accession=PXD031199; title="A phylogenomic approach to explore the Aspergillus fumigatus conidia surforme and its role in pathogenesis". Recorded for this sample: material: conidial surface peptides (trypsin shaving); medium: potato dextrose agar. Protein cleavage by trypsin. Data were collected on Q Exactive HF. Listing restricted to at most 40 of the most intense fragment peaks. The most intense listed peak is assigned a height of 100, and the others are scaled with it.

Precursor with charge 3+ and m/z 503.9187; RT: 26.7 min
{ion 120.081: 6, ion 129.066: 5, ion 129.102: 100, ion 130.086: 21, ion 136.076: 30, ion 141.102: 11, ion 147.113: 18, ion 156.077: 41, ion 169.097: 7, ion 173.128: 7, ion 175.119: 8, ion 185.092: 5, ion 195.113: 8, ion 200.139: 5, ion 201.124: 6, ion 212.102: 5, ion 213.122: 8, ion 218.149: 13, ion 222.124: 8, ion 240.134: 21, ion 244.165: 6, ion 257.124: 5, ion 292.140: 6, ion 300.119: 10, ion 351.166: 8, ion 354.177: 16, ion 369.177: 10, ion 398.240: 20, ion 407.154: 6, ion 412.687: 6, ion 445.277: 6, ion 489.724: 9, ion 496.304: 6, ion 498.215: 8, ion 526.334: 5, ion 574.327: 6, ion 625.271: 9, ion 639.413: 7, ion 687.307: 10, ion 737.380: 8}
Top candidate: EKEEKEYENLAK (prob. 0.90)
Chemical formula: C65H104N16O25 | Theoretical neutral mass: 1508.7359 Da | Matched intensity: 52% | Cleavages seen: 5 of 11 | Neutral mass: 1508.734 Da
What each peak is:
m/z 147.11: y1
m/z 218.15: y2
m/z 445.28: y4
m/z 574.33: y5
m/z 737.38: y6
m/z 129.10: y1-18
m/z 130.09: y1-17
m/z 200.14: y2-18
m/z 201.12: y2-17
m/z 240.13: b2-18
m/z 369.18: b3-18
m/z 185.09: b3-18^2
m/z 498.22: b4-18
m/z 407.15: internal-YEN
m/z 136.08: immonium Y